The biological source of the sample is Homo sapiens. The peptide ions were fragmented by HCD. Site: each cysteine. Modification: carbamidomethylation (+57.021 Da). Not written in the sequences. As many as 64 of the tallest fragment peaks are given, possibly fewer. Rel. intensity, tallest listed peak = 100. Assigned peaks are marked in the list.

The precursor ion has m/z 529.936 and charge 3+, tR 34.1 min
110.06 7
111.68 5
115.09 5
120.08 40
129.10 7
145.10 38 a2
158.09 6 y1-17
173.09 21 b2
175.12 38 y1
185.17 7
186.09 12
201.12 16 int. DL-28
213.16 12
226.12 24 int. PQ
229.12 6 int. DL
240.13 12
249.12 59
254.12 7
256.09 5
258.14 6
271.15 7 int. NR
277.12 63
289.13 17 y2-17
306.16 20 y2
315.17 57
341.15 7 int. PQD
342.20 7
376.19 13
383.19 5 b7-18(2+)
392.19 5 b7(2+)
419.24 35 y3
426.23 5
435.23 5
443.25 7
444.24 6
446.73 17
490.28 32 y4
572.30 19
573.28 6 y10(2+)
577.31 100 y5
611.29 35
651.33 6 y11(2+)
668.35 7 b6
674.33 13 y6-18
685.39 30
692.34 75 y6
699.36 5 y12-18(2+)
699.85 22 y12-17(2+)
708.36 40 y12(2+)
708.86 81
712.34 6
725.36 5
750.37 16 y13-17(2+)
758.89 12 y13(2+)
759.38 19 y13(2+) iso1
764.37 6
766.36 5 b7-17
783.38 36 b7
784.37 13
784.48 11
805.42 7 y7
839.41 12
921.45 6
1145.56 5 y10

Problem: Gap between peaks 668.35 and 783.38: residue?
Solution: The difference is 115.03, which corresponds to aspartate (D), residue mass 115.03.

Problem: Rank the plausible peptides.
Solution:
#1 ATNRPQDLDSAIMR - firm

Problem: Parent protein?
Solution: Outer mitochondrial transmembrane helix translocase (ATAD1, Q8NBU5), residues 236 to 249.